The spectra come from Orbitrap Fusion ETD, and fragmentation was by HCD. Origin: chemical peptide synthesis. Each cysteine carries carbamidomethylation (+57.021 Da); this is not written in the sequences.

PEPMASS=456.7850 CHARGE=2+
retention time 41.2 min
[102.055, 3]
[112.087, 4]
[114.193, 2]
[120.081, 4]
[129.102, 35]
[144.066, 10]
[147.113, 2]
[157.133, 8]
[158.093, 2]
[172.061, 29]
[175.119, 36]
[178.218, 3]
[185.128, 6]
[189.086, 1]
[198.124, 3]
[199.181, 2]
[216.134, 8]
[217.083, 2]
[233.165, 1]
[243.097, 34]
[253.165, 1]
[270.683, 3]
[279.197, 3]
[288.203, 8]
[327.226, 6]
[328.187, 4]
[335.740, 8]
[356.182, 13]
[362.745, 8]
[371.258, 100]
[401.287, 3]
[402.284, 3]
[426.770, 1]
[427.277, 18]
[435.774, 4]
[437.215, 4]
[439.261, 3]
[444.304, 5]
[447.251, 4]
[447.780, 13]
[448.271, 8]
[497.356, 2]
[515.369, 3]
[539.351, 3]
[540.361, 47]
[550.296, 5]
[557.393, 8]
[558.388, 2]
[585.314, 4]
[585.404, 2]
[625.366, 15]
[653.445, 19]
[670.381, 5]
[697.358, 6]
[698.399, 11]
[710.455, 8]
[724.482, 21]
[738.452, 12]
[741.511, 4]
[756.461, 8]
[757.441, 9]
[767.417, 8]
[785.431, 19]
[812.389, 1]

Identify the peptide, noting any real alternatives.
[Acetyl]-EALIRLR
Chance of being right: 90%

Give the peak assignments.
371.26: y6^2+; 540.36: y4-NH3; 175.12: y1; 243.10: b2; 172.06: b1; 724.48: y6-NH3; 653.45: y5-NH3; 427.28: y3-NH3; 625.37: b5; 447.78: p-H2O^2+; 356.18: b3; 738.45: b6; 144.07: a1; 157.13: internal AL-CO; 710.46: a6; 557.39: y4; 448.27: p-NH3^2+; 335.74: y5^2+; 362.75: y6-NH3^2+; 288.20: y2; 327.23: y5-NH3^2+; 185.13: internal AL; 444.30: y3; 328.19: a3; 741.51: y6; 112.09: imm(R-NH3); 279.20: y4^2+; 102.06: imm(E); 270.68: y4-NH3^2+; 158.09: y1-NH3

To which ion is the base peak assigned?
At m/z 371.258 the ion is y6^2+, which denotes the last 6 residues (ALIRLR), charge 2+.

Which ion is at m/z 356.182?
The signal at m/z 356.182 corresponds to b3, namely the first 3 residues (EAL), charge 1+.